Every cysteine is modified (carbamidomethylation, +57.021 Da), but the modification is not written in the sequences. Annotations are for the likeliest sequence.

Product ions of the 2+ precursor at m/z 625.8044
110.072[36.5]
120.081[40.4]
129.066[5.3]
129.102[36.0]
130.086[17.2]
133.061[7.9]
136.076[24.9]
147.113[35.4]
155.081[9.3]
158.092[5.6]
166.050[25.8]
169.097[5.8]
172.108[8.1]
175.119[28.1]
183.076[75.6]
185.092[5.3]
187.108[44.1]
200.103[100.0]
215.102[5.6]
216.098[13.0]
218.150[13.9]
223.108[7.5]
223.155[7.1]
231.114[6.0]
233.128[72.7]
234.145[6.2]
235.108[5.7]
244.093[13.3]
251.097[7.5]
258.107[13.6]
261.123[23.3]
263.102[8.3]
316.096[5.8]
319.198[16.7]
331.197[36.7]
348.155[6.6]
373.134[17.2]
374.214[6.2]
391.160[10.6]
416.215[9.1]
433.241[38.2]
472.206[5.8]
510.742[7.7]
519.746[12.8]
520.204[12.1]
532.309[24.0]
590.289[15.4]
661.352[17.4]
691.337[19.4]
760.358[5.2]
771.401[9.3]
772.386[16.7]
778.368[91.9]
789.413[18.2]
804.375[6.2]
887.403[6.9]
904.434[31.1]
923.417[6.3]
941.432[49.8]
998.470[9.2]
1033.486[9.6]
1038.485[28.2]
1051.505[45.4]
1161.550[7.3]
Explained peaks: 120.08 -> imm(F), 129.10 -> y(1)-H2O, 130.09 -> y(1)-NH3, 147.11 -> y(1), 172.11 -> a(2), 183.08 -> b(2)-NH3, 200.10 -> b(2), 216.10 -> NT internal, 218.15 -> y(2), 235.11 -> FD-CO internal, 244.09 -> DQ internal, 258.11 -> QE internal, 263.10 -> FD internal, 319.20 -> y(3), 373.13 -> DQE internal, 391.16 -> QFD internal, 416.22 -> y(4)-NH3, 433.24 -> y(4), 472.21 -> DQEV internal, 520.20 -> FDQE internal, 532.31 -> y(5), 590.29 -> y(10)^2, 661.35 -> y(6), 771.40 -> y(7)-H2O, 772.39 -> y(7)-NH3, 789.41 -> y(7), 887.40 -> y(8)-NH3, 904.43 -> y(8), 1033.49 -> y(9)-H2O, 1051.51 -> y(9), 1161.55 -> y(10)-H2O
Candidate sequences:
1. AQFDQEVNTAK | very high, 99%
PTMs: none
Calculated monoisotopic mass: 1249.5939 Da
Error: +0.3 ppm
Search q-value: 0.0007
Observed mass: 1249.594 Da
Residues whose order the peaks leave open: none

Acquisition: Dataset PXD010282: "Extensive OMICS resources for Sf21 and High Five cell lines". Species listed for the study: Spodoptera frugiperda and Trichoplusia ni. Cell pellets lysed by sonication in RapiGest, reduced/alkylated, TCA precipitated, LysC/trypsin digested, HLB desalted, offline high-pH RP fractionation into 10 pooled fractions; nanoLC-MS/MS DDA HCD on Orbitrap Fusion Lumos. The sample: strain: Sf21; material: cells; extract: tryptic peptides, high pH reversed-phase prefractionated; method: MaxQuant Andromeda peak list, HCD FTMS. Digestion: trypsin. Fragments with a clear isotope pattern were recalculated as singly charged ions.